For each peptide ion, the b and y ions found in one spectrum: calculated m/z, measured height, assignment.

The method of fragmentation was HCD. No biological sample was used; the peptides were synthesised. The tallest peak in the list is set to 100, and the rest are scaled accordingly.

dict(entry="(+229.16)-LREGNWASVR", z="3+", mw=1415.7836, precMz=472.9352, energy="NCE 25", moz=[175.119, 250.181, 274.187, 309.672, 314.703, 361.219, 400.235, 432.257, 493.274, 528.793, 572.309, 618.336, 621.843, 732.379, 789.400, 918.443], RelativeIntensity=[83, 10, 7, 6, 14, 38, 20, 49, 13, 24, 100, 28, 99, 4, 11, 6], assignment=["y1", "b2^2+", "y2", "y5^2+", "b3^2+", "y3", "b5^2+", "y4", "b6^2+", "b7^2+", "b8^2+", "y5", "b9^2+", "y6", "y7", "y8"])

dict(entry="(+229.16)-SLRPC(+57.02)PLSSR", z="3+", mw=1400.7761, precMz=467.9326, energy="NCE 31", moz=[175.119, 262.151, 280.164, 293.697, 317.202, 342.224, 349.183, 360.179, 408.705, 422.239, 430.286, 470.765, 486.756, 527.307, 543.298, 559.320, 570.823, 586.387, 614.339, 683.440, 719.350, 816.403], RelativeIntensity=[43, 3, 14, 50, 10, 6, 17, 1, 17, 22, 19, 3, 2, 29, 9, 100, 42, 4, 45, 2, 10, 49], assignment=["y1", "y2", "y5^2+", "b3^2+", "b1", "b4^2+", "y3", "y6^2+", "y7^2+", "b5^2+", "b2", "b6^2+", "y8^2+", "b7^2+", "y9^2+", "y5", "b8^2+", "b3", "b9^2+", "b4", "y6", "y7"])

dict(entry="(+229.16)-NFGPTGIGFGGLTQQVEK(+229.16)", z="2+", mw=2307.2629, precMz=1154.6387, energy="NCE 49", moz=[344.213, 376.276, 491.282, 505.318, 548.303, 604.387, 645.356, 732.445, 746.403, 803.425, 860.504, 916.509, 973.530, 1120.599, 1177.620, 1234.642], RelativeIntensity=[100, 25, 33, 14, 41, 7, 5, 2, 11, 22, 1, 6, 7, 1, 1, 1], assignment=["b1", "y1", "b2", "y2", "b3", "y3", "b4", "y4", "b5", "b6", "y5", "b7", "b8", "b9", "b10", "b11"])

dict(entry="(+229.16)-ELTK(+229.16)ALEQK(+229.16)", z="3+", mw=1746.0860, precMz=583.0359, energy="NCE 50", moz=[359.213, 376.276, 465.805, 472.297, 501.323, 504.334, 557.865, 573.345, 587.882, 622.387, 633.377, 746.461, 817.498, 930.602, 1001.640], RelativeIntensity=[100, 38, 13, 48, 11, 27, 4, 32, 2, 4, 20, 17, 22, 8, 4], assignment=["b1", "y1", "b4^2+", "b2", "b5^2+", "y2", "b6^2+", "b3", "y6^2+", "b7^2+", "y3", "y4", "y5", "b4", "b5"])

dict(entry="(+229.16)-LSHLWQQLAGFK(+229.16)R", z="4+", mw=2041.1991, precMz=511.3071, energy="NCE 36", moz=[175.119, 284.176, 340.226, 340.718, 343.254, 368.737, 404.256, 430.286, 433.758, 454.933, 460.798, 492.628, 497.787, 524.827, 561.817, 567.345, 588.856, 618.359, 623.370, 680.429, 681.896, 682.388, 736.467, 738.438, 807.504, 866.509, 920.588, 1048.646], RelativeIntensity=[10, 41, 1, 13, 9, 3, 13, 31, 10, 2, 18, 2, 12, 45, 8, 83, 91, 3, 1, 28, 100, 78, 2, 16, 3, 3, 1, 2], assignment=["y1", "b3^2+", "y3^2+", "b4^2+", "b1", "y4^2+", "y5^2+", "b2", "b5^2+", "y9^3+", "y6^2+", "y10^3+", "b6^2+", "y7^2+", "b7^2+", "b3", "y8^2+", "b8^2+", "b12^3+", "b4", "y9^2+", "b10^2+", "y4", "y10^2+", "y5", "b5", "y6", "y7"])